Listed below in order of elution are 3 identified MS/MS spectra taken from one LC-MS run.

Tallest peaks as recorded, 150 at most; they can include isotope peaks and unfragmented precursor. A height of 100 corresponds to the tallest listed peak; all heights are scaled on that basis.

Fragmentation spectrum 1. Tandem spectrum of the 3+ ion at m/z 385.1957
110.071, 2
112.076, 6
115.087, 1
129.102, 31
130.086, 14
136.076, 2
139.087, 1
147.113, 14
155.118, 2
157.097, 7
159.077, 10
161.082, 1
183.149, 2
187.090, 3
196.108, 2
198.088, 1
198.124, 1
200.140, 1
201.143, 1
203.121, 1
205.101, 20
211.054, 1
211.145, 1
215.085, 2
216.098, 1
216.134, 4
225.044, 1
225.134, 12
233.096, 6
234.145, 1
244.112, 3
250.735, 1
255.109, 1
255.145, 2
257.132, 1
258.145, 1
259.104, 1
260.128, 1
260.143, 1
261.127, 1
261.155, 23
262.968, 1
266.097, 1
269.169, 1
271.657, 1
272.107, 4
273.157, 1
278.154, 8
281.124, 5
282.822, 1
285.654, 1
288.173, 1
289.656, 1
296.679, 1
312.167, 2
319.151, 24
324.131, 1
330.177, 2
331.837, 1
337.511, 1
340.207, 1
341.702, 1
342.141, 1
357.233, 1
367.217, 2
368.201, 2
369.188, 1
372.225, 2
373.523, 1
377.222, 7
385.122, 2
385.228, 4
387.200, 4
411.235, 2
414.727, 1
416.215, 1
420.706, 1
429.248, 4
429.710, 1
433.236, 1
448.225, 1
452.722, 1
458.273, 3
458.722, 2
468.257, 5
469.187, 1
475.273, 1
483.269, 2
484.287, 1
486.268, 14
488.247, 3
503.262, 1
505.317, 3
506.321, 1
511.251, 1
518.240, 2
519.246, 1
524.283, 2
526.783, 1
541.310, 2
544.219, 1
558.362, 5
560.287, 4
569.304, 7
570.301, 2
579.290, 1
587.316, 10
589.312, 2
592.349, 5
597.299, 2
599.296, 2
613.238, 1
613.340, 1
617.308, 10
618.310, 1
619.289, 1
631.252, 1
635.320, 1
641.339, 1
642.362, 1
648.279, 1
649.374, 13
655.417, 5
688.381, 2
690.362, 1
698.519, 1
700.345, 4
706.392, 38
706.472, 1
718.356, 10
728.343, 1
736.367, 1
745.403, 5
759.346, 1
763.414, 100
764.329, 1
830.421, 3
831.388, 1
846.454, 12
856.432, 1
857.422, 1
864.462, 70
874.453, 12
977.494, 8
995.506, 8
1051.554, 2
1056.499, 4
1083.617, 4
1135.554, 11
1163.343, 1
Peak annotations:
129.102 y1-H2O
130.086 y1-NH3
147.113 y1
159.077 b2
198.088 int(TGG-H2O)
198.124 int(SK-H2O)
205.101 int(TM-CO)
215.085 int(TM-H2O)
216.098 int(TGG)
216.134 int(SK)
233.096 int(TM)
255.145 int(GSK-H2O)
259.104 int(GGGS)
260.143 y2-H2O
261.127 y2-NH3
272.107 b3-H2O
273.157 int(GSK)
278.154 y2
296.679 y5^2
330.177 int(GGSK)
372.225 int(GSKV)
377.222 y3
429.710 b10-H2O^2
505.317 y4
506.321 y4+i
544.219 b7-H2O
592.349 y5
631.252 b8-H2O
649.374 y6
688.381 y7-H2O
706.392 y7
745.403 y8-H2O
759.346 b9-H2O
763.414 y8
846.454 y9-H2O
864.462 y9
977.494 y10-H2O
995.506 y10
Candidates, best first:
1. GTMTGGGSKVMK (confidence 99%)
Modifications: none; Mass error: +1.9 ppm; Explained intensity: 57%; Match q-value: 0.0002

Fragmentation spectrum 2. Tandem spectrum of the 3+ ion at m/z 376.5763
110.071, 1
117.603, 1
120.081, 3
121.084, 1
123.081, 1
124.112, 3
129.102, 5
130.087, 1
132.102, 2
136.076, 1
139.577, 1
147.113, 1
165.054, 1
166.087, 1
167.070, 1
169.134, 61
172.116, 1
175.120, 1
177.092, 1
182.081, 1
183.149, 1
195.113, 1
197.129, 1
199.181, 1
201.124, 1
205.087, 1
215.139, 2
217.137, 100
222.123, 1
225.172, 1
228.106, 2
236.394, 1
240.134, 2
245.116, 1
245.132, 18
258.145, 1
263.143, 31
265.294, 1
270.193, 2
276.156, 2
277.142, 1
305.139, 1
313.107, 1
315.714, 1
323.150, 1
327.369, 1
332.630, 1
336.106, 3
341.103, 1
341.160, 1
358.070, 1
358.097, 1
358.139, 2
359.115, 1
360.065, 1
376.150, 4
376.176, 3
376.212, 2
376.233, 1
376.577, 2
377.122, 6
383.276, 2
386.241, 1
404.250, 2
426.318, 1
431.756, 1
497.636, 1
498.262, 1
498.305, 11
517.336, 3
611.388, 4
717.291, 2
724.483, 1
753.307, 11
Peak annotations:
129.102 y1-H2O
130.087 y1-NH3
147.113 y1
258.145 y2-H2O
270.193 b2
276.156 y2
315.714 y5^2
376.577 precursor^3
383.276 b3
386.241 y3-H2O
404.250 y3
498.305 b4
517.336 y4
611.388 b5
Candidates, best first:
1. RIIDLIKEK (confidence 90%)
Modifications: none; Mass error: -0.3 ppm; Explained intensity: 11%; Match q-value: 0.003

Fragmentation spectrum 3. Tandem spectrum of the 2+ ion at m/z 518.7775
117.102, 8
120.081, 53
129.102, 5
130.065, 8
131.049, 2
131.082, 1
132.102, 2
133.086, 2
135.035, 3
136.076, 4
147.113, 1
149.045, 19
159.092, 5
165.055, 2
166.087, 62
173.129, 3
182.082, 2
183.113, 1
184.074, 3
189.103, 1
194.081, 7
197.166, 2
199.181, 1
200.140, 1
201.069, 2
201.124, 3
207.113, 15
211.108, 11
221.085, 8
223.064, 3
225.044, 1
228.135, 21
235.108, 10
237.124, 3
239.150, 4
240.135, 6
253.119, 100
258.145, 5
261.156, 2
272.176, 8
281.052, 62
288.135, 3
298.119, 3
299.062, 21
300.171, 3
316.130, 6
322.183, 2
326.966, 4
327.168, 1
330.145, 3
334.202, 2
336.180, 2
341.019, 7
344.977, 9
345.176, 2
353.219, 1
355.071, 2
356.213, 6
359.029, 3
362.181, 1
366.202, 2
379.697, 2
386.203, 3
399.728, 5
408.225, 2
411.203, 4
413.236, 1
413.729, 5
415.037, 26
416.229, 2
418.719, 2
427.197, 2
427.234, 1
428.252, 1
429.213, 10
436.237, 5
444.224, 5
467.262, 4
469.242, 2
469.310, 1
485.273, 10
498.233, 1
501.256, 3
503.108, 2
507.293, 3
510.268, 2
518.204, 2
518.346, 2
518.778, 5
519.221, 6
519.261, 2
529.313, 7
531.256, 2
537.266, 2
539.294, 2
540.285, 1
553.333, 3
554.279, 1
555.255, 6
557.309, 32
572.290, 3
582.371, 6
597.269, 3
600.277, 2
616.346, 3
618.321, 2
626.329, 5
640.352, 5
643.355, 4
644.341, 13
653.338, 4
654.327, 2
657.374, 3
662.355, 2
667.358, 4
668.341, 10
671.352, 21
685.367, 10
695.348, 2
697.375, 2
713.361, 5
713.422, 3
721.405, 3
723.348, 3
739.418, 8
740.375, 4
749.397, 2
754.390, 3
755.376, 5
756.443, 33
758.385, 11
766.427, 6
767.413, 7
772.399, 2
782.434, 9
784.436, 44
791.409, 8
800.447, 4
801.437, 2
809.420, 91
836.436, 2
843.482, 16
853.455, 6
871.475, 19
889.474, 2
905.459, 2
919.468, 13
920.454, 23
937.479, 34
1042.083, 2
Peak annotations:
120.081 F immonium
159.092 W immonium
166.087 y1
173.129 int(IS-CO)
183.113 int(IS-H2O)
200.140 a2
201.124 int(IS)
211.108 b2-NH3
228.135 b2
235.108 y2-H2O
240.135 int(KE-H2O)
253.119 y2
258.145 int(KE)
272.176 int(WI-CO)
288.135 int(EW-CO)
298.119 int(EW-H2O)
300.171 int(WI)
316.130 int(EW)
336.180 b5^2
366.202 y3
386.203 int(QKE)
411.203 int(EWI-H2O)
427.234 b7-H2O^2
429.213 int(EWI)
436.237 b7^2
444.224 int(KEW)
467.262 b4-H2O
469.242 y7^2
485.273 b4
510.268 precursor-NH3^2
518.778 precursor^2
557.309 int(KEWI)
643.355 a5
653.338 b5-H2O
654.327 b5-NH3
671.352 b5
756.443 a6
766.427 b6-H2O
767.413 b6-NH3
784.436 b6
791.409 y6-H2O
809.420 y6
853.455 b7-H2O
871.475 b7
919.468 y7-H2O
920.454 y7-NH3
937.479 y7
Candidates, best first:
1. VQKEWISF (confidence 98%)
Modifications: none; Mass error: +1.5 ppm; Explained intensity: 59%; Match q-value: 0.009

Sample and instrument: The specimen is from Homo sapiens. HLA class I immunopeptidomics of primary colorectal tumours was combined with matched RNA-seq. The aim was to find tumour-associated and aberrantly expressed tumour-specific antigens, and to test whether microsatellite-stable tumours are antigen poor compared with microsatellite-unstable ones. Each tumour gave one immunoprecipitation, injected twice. Experimental condition: material: primary tumor tissue (colon); clinical group: colorectal adenocarcinoma; extract: HLA class I peptides (W6/32 immunoprecipitation). No protease digestion was performed before the peptides were measured. Spectra were acquired on Orbitrap Ascend.